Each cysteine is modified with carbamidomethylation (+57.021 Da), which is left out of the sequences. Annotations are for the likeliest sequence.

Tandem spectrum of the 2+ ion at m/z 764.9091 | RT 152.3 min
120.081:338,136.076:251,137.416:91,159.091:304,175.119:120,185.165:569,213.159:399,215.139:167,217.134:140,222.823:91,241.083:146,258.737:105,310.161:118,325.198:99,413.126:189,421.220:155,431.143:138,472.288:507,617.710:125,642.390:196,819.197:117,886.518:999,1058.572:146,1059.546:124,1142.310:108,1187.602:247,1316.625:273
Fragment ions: y1 +R = 175.119, y4 +PTV = 472.288, y6 +GL = 642.390, y8 +PF = 886.518, y10 +GD = 1058.572, y11 +E = 1187.602, y12 +E = 1316.625, b2 +VL = 213.159, a2 = 185.165, int. EEGD = 431.143, Imm-F = 120.081
Possible peptides:
  VLEEGDPFGLPTVR | 0.99
Modified residues: none
Monoisotopic mass: 1527.7933 Da
Error: +6.8 ppm
Protein: Phosphoglycerate kinase (LOC112287890, A0A2K1JZ44)
Position in protein: 437-450
Species: Physcomitrium patens
Measured neutral mass: 1527.804 Da
Order not fixed by the main ion series: V1-L2, G5-D6, P7-F8, G9-L10, P11-V13

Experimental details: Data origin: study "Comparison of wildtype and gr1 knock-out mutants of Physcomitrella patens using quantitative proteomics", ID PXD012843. Biological source: Physcomitrium patens. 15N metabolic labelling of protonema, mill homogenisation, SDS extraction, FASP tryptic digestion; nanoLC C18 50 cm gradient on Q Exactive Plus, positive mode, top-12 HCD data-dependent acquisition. Conditions of this sample: material: protonema; treatment: high light; time: 1 h; mixed genotypes: wild type background (plastid roGFP2 sensor line) and gr1 knockout. Enzymatic digestion was performed using trypsin. Fragmented using HCD.